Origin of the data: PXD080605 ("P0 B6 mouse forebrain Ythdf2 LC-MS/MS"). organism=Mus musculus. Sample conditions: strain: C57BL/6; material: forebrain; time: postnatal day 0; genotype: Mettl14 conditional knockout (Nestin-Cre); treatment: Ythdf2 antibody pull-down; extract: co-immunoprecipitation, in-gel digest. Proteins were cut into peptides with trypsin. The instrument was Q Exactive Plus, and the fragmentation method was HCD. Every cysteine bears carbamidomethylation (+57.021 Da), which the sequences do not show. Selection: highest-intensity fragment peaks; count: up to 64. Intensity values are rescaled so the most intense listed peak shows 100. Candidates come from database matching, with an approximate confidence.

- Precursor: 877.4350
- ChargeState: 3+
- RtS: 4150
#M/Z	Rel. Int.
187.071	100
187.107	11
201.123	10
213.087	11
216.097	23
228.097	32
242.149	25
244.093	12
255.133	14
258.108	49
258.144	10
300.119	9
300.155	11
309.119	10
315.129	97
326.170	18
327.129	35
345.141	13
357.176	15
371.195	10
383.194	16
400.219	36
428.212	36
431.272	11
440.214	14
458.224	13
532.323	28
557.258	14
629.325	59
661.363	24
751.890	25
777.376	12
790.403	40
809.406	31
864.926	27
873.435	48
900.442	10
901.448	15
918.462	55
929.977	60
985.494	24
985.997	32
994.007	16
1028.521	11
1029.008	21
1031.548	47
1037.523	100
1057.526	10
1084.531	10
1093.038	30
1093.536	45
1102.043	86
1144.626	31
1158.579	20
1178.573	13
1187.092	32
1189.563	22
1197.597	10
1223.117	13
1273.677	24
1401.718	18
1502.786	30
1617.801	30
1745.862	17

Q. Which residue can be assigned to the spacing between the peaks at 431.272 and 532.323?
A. A residue mass of 101.048, that of threonine (T), matches the observed gap of 101.051.

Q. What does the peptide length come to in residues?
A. 23 amino acid residues.

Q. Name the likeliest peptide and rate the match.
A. DAAGLESQLQDTQELLQEETRQK
Estimated confidence: 99%

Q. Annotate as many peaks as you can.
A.
1037.52,y17++
187.07,b2
315.13,b4
1102.04,y18++
929.98,y15++
918.46,y7
258.11,b3
873.44,y14++
1031.55,y8
1093.54,y18-NH3++
790.40,y6
428.21,b5
400.22,a5
327.13,ESQ-H2O internal
986.00,y16-NH3++ isotope
1187.09,y20++
1144.63,y9
809.41,y13++
1617.80,y13
1093.04,y18-H2O++
1502.79,y12
532.32,y4
864.93,y14-NH3++
751.89,y12++
242.15,QL internal
661.36,y5
985.49,y16-NH3++
1273.68,y10
216.10,SQ internal
1029.01,y17-NH3++
1158.58,y19++
1401.72,y11
1745.86,y14
994.01,y16++
901.45,y7-NH3
357.18,LQD internal
557.26,b6
1178.57,b21++
458.22,LESQ internal
345.14,ESQ internal
244.09,QD internal
431.27,y3
300.16,GLE internal
1028.52,y17-H2O++
258.14,y2-NH3
371.20,QEL internal
900.44,y7-H2O

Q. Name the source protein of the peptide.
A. Myosin-10 (Myh10, Q61879), residues 1309 to 1331.

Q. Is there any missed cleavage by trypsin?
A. The number of missed sites is 1: after R21.